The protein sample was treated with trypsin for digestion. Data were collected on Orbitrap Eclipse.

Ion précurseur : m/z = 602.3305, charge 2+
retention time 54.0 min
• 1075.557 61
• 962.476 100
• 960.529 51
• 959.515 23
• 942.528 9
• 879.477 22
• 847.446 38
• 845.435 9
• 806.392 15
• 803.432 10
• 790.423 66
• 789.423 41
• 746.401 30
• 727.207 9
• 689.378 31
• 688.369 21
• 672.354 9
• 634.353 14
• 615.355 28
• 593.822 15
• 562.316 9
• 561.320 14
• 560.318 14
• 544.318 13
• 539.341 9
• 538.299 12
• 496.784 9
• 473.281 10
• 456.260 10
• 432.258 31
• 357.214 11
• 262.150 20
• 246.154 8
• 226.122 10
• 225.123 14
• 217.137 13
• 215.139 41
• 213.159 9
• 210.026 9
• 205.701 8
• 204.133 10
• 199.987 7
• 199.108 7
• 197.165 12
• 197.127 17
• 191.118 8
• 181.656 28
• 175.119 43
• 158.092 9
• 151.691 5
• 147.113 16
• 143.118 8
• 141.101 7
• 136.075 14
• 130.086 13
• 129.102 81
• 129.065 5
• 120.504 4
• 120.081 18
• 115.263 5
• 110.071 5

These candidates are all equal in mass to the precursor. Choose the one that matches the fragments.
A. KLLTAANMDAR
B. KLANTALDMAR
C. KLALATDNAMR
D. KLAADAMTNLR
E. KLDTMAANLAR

E, KLDTMAANLAR. Matches among the b and y ions: 4 for A, 4 for B, 4 for C, 3 for D and 11 for E.

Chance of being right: 99%
Fragment assignments: y1-NH3+ 158.092; y1+ 175.119; y2+ 246.154; b3+ 357.214; y4-NH3+ 456.260; y4+ 473.281; y5+ 544.318; precursor-NH3++ 593.822; y6+ 615.355; y7+ 746.401; b8+ 845.435; y8+ 847.446; y9+ 962.476; y10+ 1075.557